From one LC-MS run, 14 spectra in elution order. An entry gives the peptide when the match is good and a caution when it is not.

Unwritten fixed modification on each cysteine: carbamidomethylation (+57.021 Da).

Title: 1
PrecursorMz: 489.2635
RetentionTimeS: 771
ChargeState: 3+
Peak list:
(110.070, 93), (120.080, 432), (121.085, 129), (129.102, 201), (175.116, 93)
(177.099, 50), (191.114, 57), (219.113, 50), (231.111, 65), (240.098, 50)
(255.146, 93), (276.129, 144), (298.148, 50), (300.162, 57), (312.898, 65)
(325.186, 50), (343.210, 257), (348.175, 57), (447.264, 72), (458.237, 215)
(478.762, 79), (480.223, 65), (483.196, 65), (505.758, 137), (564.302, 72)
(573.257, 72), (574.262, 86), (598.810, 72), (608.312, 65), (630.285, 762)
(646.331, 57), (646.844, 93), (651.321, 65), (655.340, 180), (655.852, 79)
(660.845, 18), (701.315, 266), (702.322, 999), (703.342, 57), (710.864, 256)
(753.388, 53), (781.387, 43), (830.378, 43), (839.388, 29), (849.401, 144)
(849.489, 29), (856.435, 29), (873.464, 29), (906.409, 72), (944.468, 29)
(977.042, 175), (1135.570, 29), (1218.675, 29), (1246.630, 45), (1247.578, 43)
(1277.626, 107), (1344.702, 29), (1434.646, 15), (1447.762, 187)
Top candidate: GVISVHHANYGRR (confidence 65%); else other (confidence 35%)
Assignments:
110.070: imm(H)
129.102: a2
175.116: y1
458.237: b9^2
505.758: y8^2
598.810: y10^2
646.331: b12^2
646.844: y11-NH3^2
655.340: y11^2
1135.570: b11

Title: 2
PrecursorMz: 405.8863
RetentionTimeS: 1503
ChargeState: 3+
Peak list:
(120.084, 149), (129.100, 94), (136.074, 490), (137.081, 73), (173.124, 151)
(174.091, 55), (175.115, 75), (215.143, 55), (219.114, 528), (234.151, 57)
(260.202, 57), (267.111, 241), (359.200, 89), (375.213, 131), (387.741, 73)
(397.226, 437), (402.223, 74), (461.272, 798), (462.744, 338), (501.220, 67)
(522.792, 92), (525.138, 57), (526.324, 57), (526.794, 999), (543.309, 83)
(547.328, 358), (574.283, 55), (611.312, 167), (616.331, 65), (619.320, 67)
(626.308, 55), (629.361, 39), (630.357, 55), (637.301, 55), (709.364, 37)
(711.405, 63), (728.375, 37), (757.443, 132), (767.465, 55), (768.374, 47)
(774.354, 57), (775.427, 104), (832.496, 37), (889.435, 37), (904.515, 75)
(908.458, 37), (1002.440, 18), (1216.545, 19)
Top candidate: YMFARPFRK (confidence 95%)
Modified residues: none
Matched intensity: 51%
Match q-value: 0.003
Assignments:
136.074: imm(Y)
219.114: internal FA
375.213: internal FAR
387.741: y6^2
461.272: y7^2
526.794: y8^2
547.328: y4
757.443: y6-NH3
904.515: y7-NH3

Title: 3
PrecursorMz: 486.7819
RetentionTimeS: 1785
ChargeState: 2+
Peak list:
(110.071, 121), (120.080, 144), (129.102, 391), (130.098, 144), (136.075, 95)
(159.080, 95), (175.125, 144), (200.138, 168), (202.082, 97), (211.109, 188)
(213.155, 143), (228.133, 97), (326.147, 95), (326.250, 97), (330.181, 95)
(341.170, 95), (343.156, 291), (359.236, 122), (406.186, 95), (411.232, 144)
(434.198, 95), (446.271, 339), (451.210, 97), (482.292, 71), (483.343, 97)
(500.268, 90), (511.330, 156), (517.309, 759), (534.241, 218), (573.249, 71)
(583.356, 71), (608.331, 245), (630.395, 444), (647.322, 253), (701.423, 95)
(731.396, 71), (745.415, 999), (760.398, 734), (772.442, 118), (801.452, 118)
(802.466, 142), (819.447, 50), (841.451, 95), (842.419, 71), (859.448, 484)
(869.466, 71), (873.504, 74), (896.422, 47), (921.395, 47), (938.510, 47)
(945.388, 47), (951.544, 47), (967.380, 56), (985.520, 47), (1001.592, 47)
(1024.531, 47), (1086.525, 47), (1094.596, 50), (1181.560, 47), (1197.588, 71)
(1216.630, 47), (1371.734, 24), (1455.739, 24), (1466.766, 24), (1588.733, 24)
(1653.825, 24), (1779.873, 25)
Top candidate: LNDLASAIR (confidence 90%)
Modified residues: none
Matched intensity: 41%
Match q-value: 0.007
Assignments:
200.138: a2
211.109: b2-NH3
228.133: b2
343.156: b3
359.236: y3
446.271: y4
517.309: y5
630.395: y6
745.415: y7
841.451: y8-H2O
842.419: y8-NH3
859.448: y8

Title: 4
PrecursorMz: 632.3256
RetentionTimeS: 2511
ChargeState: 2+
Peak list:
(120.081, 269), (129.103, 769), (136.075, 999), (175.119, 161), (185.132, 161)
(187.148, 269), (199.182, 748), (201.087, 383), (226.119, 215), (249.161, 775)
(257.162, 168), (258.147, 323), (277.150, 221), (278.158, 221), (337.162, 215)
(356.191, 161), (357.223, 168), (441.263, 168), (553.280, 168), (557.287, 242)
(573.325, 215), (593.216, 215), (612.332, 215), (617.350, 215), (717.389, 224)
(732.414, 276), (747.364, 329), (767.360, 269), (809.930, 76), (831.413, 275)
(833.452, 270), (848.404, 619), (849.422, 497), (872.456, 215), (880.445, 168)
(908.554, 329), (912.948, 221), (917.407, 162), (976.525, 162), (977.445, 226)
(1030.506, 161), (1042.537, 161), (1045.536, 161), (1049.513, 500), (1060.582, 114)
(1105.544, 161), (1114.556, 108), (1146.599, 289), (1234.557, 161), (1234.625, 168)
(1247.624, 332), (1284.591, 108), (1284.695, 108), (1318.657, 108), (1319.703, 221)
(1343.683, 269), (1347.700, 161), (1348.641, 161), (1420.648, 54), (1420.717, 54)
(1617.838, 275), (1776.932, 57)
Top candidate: no reliable match

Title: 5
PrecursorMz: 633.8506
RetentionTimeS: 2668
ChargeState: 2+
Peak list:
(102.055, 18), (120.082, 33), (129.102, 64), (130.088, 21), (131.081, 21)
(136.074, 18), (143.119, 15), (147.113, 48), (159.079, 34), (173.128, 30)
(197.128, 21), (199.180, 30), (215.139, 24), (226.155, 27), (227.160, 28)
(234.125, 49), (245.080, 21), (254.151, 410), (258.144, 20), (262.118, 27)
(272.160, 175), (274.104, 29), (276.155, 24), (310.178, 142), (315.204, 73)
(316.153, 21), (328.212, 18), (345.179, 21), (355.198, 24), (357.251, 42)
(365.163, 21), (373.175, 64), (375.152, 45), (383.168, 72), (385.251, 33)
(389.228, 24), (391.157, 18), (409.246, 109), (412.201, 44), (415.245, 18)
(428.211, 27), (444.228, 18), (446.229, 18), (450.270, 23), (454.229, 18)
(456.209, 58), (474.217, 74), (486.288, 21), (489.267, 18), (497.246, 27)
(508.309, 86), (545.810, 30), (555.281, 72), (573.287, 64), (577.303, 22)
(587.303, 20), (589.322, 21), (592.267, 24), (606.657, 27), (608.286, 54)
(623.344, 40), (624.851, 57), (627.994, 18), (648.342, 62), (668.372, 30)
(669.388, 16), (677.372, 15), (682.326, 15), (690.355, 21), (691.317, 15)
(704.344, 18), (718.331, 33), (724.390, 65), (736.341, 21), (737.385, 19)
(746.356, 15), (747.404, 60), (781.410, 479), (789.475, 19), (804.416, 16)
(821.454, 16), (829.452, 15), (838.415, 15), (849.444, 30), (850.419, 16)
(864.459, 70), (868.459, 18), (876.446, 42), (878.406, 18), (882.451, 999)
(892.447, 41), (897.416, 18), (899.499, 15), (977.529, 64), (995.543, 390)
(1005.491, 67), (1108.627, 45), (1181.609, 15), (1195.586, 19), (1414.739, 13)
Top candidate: unidentified

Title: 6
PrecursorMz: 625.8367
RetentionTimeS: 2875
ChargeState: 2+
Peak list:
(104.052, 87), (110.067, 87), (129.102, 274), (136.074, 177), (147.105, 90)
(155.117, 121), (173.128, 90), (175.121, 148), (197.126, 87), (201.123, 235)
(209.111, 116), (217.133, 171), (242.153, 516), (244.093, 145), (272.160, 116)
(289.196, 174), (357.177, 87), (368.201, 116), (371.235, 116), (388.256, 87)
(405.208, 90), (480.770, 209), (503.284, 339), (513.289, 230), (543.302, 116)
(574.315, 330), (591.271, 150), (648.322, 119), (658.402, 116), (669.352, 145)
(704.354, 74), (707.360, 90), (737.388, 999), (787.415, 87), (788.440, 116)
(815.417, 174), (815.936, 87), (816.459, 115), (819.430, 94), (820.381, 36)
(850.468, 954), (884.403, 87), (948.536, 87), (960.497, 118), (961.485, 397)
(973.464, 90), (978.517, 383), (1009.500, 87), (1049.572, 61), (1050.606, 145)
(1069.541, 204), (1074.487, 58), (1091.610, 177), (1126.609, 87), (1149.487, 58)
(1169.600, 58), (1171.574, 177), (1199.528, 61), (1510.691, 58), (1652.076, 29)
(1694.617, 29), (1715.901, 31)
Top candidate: no peptide assigned

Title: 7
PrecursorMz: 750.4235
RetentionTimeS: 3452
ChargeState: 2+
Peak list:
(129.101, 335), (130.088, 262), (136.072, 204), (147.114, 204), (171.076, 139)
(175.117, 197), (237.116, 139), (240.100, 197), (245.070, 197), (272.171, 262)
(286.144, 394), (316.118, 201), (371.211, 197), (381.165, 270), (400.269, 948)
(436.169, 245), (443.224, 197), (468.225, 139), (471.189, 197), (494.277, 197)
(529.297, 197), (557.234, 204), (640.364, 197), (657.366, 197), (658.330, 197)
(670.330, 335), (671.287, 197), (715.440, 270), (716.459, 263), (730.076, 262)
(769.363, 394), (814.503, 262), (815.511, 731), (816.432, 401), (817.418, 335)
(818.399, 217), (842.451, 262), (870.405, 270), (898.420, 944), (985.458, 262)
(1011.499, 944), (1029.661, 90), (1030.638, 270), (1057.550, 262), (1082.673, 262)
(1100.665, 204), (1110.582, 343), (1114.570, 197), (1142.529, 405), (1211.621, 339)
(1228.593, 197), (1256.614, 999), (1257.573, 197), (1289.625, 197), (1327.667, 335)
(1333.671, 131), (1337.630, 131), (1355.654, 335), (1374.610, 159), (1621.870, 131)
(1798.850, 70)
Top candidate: no confident match

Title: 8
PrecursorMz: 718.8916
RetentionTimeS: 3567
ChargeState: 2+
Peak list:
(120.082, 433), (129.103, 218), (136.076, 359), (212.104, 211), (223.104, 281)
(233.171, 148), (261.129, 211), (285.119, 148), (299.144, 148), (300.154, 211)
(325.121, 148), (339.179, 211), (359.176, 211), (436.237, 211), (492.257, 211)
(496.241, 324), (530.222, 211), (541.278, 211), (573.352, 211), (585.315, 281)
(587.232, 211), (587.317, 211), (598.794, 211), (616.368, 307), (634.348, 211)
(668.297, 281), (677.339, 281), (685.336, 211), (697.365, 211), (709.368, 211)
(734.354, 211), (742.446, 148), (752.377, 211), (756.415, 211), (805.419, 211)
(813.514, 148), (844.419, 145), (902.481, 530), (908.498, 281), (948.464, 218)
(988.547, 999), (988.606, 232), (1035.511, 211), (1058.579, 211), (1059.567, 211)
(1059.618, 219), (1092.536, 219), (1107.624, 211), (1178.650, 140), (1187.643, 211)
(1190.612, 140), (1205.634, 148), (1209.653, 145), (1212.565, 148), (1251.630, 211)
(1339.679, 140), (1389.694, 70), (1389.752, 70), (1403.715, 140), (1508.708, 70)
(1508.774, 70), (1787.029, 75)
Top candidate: no peptide assigned

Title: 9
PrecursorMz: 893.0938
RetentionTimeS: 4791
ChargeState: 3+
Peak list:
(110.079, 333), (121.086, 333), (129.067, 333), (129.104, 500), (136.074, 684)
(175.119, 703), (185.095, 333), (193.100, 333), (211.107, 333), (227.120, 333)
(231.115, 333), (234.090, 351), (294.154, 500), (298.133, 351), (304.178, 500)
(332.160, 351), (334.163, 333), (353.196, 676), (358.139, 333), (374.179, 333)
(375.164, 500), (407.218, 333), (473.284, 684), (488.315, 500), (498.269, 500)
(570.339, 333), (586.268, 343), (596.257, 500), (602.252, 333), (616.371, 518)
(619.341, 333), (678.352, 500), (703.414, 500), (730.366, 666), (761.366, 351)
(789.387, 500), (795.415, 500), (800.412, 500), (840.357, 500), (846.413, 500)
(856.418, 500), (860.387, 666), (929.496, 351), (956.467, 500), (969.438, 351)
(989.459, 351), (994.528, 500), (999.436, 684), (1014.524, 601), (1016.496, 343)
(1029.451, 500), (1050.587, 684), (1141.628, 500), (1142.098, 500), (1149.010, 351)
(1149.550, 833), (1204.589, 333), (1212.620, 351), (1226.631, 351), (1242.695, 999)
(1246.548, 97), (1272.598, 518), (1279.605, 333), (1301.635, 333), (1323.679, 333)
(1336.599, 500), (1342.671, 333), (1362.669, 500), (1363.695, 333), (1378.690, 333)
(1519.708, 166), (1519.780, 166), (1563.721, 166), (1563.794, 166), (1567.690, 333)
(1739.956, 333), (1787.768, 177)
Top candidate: none found

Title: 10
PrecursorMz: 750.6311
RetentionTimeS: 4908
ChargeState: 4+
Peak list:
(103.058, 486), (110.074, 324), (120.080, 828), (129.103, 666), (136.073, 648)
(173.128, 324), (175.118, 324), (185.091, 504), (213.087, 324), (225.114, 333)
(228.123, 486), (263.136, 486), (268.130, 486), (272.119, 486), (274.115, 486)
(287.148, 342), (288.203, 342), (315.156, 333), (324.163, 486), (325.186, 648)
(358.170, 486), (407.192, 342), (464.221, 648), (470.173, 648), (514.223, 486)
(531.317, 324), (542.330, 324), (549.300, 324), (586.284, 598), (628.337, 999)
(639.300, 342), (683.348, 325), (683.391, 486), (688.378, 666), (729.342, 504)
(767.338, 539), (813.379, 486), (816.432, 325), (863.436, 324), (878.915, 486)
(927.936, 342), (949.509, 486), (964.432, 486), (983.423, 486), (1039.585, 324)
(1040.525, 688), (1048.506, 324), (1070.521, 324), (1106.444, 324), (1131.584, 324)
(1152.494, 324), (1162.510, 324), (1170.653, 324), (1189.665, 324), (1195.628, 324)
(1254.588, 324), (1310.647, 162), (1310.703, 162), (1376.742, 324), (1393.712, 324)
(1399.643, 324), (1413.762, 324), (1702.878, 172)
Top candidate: no confident match

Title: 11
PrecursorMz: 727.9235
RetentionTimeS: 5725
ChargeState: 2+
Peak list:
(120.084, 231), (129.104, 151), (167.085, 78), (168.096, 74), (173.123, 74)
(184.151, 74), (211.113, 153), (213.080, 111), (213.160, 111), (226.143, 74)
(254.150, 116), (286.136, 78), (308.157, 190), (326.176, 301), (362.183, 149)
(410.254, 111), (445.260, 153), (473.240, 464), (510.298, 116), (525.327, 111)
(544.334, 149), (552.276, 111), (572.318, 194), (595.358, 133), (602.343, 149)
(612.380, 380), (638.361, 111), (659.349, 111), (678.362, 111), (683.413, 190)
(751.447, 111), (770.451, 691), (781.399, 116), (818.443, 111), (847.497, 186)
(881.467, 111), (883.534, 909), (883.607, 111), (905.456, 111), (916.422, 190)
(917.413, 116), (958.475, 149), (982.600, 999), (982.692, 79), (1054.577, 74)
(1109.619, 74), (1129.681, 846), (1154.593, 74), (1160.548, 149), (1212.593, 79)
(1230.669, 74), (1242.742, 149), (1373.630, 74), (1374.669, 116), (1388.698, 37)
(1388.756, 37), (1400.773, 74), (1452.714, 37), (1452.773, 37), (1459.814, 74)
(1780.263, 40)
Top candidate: unidentified

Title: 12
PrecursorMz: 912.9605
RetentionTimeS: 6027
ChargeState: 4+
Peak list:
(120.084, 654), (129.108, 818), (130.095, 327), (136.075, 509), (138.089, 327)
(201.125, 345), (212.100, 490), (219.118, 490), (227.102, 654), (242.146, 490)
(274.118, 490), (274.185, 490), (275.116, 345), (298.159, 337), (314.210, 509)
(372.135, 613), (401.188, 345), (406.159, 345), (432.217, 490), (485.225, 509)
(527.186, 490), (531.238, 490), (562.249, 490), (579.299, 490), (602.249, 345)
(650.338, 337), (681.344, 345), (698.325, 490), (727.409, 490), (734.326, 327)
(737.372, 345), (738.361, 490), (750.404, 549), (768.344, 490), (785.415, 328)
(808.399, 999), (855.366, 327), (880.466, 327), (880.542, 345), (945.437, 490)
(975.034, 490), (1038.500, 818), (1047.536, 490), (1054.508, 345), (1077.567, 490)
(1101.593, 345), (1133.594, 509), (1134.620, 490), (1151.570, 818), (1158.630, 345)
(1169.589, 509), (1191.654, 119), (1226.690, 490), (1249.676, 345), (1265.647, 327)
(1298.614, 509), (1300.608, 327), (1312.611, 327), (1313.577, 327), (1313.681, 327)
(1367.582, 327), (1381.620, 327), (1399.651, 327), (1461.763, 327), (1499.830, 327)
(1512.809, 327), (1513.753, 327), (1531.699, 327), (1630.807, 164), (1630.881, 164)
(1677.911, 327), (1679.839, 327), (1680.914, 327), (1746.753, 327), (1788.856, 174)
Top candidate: unassigned

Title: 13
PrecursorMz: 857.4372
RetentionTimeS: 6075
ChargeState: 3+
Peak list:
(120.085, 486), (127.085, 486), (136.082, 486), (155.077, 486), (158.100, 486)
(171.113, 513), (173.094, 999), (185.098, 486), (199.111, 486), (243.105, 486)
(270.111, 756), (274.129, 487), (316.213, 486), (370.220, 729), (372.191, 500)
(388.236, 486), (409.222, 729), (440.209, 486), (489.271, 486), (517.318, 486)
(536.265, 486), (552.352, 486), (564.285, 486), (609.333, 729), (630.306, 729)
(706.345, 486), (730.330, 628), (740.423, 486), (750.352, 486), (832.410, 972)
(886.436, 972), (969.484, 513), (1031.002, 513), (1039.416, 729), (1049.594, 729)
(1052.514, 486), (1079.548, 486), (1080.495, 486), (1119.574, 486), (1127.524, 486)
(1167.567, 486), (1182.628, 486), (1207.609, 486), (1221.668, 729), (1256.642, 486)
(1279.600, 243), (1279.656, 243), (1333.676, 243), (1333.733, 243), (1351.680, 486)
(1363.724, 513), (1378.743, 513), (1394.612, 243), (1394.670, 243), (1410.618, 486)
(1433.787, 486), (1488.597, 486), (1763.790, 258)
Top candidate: unknown

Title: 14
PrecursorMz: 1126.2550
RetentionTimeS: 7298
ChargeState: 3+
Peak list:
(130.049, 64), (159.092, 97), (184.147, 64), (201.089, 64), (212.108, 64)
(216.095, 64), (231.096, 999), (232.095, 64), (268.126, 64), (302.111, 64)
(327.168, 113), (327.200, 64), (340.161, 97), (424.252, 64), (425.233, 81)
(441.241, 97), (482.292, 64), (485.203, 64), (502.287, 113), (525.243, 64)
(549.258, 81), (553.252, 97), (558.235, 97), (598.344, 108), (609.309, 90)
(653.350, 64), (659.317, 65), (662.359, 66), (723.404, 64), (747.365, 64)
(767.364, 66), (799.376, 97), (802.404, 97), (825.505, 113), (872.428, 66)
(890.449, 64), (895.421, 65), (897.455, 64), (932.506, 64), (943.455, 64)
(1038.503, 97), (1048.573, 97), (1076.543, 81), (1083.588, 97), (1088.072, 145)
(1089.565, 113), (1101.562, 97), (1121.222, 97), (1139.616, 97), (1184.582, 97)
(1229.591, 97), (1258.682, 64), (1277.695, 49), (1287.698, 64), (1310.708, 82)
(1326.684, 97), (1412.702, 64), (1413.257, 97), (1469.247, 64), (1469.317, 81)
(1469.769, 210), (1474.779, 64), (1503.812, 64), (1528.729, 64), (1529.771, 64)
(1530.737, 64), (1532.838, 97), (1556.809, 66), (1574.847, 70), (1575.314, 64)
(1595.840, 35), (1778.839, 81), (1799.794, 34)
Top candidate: unknown

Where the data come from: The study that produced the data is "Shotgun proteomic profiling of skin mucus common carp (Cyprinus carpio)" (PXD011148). In terms of species, the sample is from Cyprinus carpio. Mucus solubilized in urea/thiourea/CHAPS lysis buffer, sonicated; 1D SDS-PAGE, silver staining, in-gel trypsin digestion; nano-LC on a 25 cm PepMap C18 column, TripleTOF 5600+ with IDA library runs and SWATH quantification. Experimental condition: material: skin mucus; treatment: Ichthyophthirius multifiliis exposure by cohabitation; time: 9 days post-exposure; group: exposed 9 days. The protease here was trypsin. Tandem mass spectra were obtained on TripleTOF 5600.